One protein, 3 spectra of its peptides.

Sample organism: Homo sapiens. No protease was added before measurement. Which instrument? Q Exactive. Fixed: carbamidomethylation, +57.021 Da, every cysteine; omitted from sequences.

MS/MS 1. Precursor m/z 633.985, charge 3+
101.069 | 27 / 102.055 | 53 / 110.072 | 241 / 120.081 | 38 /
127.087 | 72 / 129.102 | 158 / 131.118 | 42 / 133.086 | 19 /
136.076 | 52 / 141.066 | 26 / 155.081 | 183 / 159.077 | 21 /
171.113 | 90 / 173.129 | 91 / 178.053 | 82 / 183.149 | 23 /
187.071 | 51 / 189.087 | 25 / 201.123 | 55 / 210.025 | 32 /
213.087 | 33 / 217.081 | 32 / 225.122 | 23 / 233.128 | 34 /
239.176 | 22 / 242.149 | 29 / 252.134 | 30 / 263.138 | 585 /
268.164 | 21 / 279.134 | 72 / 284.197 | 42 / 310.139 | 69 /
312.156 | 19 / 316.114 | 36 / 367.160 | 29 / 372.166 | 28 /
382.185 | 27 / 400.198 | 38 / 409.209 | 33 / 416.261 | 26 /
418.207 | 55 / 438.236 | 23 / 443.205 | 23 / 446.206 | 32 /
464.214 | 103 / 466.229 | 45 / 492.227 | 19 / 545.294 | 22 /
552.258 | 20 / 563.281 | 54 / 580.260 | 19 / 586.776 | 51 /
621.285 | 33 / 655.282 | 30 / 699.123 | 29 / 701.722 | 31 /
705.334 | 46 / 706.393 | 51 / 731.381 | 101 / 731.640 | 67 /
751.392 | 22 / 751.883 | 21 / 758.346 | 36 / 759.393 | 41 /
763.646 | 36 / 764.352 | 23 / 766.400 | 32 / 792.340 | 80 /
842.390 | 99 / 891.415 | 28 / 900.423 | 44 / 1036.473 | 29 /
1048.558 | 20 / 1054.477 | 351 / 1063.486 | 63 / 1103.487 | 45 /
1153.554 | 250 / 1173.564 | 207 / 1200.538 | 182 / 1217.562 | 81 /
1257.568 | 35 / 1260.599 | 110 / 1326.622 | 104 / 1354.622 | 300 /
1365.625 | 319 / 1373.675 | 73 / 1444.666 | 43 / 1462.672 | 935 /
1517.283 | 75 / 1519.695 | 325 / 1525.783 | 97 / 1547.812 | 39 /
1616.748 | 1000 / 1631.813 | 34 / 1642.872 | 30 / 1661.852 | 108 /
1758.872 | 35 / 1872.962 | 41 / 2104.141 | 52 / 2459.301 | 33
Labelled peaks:
1616.748	y15
1462.672	y13
263.138	y2
1054.477	y9
1519.695	y14
1365.625	y12
110.072	immonium H
155.081	internal PG
464.214	internal PGPPD
842.390	y7
171.113	b2
127.087	internal PG-28
310.139	internal PPD
563.281	internal PGPPDV
136.076	immonium Y
705.334	y6
1444.666	y13-18
284.197	b3
120.081	immonium F
400.198	y3
213.087	internal PD
409.209	internal PPDV
621.285	internal PPDVPD
655.282	internal PDHAAY
252.134	internal PGP
367.160	internal GPPD
1036.473	y9-18
372.166	internal AYH
382.185	y3-18
443.205	internal HAAY
268.164	internal GLP
312.156	internal PDV
Leading candidate: LGLPGPPDVPDHAAYHPF (almost certain)

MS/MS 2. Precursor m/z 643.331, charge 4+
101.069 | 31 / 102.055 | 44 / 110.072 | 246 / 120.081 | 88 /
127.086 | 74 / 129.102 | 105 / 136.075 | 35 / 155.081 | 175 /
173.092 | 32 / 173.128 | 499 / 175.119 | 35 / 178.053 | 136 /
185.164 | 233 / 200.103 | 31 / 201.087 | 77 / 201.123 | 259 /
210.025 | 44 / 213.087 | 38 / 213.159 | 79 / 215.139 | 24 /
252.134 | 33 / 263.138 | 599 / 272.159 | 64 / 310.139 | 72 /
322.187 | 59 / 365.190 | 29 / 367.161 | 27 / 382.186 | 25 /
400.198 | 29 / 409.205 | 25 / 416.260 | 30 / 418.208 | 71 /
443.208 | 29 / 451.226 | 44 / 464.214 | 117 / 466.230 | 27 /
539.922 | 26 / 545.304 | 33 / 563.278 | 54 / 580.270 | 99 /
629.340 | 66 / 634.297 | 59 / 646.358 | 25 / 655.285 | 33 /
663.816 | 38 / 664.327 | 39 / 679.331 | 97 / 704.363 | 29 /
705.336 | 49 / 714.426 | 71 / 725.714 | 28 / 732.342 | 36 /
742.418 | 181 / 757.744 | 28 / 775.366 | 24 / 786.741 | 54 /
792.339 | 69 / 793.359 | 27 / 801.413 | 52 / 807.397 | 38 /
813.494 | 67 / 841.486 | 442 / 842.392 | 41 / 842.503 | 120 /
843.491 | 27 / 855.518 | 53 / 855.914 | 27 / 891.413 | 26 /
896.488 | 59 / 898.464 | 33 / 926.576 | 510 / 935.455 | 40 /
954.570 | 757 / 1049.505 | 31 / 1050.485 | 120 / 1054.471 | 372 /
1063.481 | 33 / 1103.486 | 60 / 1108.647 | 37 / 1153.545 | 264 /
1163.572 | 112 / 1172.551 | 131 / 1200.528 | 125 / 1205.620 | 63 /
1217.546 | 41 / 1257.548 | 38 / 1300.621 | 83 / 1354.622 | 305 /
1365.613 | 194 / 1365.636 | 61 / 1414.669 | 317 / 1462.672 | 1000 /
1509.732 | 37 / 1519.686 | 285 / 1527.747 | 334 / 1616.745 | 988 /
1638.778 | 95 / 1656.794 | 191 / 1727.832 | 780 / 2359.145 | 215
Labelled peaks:
1462.672	y13
1616.745	y15
954.570	b9
263.138	y2
926.576	a9
841.486	b8
1054.471	y9
1519.686	y14
1153.545	y10
110.072	immonium H
185.164	a2
1365.613	y12
155.081	internal PG
464.214	internal PGPPD
120.081	immonium F
213.159	b2
127.086	internal PG-28
310.139	internal PPD
813.494	a8
634.297	y5
563.278	internal PGPPDV
705.336	y6
842.392	y7
213.087	internal PD
1108.647	b11
136.075	immonium Y
252.134	internal PGP
655.285	internal PDHAAY
101.069	immonium Q
400.198	y3
367.161	internal GPPD
382.186	y3-18
409.205	internal PPDV
Leading candidate: VLSSRQLGLPGPPDVPDHAAYHPF (highly likely)
Further peaks fit a co-eluting peptide: SLAELGGHLDQQVEEFR (3+, m/z 643.32): y1 175.119, b2 201.123, b3 272.159, y2 322.187, y3 451.226, y4 580.270, y6 807.397, y7 935.455, y8 1050.485, y9 1163.572, y10 1300.621, y12 1414.669, y13 1527.747, y14 1656.794, y15 1727.832

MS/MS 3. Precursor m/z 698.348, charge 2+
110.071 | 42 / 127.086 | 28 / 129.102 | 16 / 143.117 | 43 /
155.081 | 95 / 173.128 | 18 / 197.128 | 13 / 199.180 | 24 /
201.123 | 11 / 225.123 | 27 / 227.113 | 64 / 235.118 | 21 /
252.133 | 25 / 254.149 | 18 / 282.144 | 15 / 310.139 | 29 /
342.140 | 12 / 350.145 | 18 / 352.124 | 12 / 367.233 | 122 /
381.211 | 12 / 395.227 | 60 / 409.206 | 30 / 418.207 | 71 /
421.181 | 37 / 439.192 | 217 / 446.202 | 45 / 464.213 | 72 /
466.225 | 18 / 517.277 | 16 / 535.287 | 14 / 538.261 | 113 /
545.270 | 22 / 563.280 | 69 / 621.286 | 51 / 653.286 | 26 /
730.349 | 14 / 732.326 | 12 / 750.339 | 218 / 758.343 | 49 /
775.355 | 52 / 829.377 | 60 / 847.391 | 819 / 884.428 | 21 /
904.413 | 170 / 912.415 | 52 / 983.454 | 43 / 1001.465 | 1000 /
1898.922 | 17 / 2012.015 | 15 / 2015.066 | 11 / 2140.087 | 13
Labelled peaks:
1001.465	y10
847.391	y8
750.339	y7
439.192	y4
904.413	y9
367.233	a4
538.261	y5
155.081	internal PG
464.213	internal PGPPD
563.280	internal PGPPDV
227.113	y2
829.377	y8-18
395.227	b4
621.286	internal PPDVPD
983.454	y10-18
110.071	immonium H
421.181	y4-18
409.206	internal PPDV
310.139	internal PPD
127.086	internal PG-28
225.123	b2
653.286	y6
252.133	internal PGP
350.145	internal PDH
254.149	a3
282.144	b3
197.128	a2
342.140	y3
732.326	y7-18
Leading candidate: (-17.03)-QLGLPGPPDVPDHA (almost certain)

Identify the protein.
Inter-alpha-trypsin inhibitor heavy chain H4 (ITIH4, Q14624).

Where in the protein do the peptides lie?
VLSSRQLGLPGPPDVPDHAAYHPF (664-687), QLGLPGPPDVPDHA (669-682), LGLPGPPDVPDHAAYHPF (670-687).

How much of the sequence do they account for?
3% (24 of 930 residues).